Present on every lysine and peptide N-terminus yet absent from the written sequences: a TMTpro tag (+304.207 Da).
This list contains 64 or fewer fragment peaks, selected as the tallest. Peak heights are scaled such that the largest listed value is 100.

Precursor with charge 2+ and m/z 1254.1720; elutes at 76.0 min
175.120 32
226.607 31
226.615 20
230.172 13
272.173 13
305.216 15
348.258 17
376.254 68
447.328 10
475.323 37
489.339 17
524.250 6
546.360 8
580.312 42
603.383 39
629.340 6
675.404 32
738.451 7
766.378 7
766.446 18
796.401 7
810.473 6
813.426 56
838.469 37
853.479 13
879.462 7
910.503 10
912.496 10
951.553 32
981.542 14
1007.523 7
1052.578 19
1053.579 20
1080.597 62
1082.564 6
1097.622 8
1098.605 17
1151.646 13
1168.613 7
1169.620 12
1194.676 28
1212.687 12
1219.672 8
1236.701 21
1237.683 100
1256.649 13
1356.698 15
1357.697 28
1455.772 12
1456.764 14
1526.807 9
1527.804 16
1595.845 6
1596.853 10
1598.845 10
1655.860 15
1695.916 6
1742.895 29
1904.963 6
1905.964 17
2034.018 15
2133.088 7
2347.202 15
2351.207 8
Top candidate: AVQYSGAAVTSGGAAVPSGGAATPR
Probability correct: 99%
Other possibilities: none in contention
Mods: only the fixed ones | Chemical formula: C101[13C]7H176N30[15N]2O36 | Calculated monoisotopic mass: 2506.3101 Da | Precursor mass error: +7.7 ppm | Bonds covered: 15 of 24 | Organism: Mus musculus | Measured neutral mass: 2506.329 Da | Order taken from the database: T10-S11, G12-A15, P17-S18, G19-T23
Peak annotations:
| m/z | ion |
|---|---|
| 376.25 | b1 |
| 813.43 | y9 |
| 603.38 | b3 |
| 475.32 | b2 |
| 175.12 | y1 |
| 1053.58 | b8 isotope |
| 1052.58 | b8 |
| 766.45 | b4 |
| 348.26 | a1 |
| 1527.80 | y18 isotope |
| 305.22 | cleaved tag |
| 1356.70 | y16 |
| 981.54 | b7 |
| 1456.76 | y17 isotope |
| 1151.65 | b9 |
| 272.17 | y2 |
| 853.48 | b5 |
| 1455.77 | y17 |
| 447.33 | a2 |
| 912.50 | y10 |
| 910.50 | b6 |
| 1596.85 | b15 isotope |
| 1526.81 | y18 |
| 738.45 | a4 |
| 796.40 | y9-NH3 |
| 1168.61 | y14 |
| 629.34 | y7 |
| 1595.85 | b15 |
| 1904.96 | y22 |

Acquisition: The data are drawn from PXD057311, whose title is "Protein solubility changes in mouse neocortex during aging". Origin (species): Mus musculus. Protease: trypsin. Fragmentation by HCD; spectra measured on Orbitrap Exploris 480.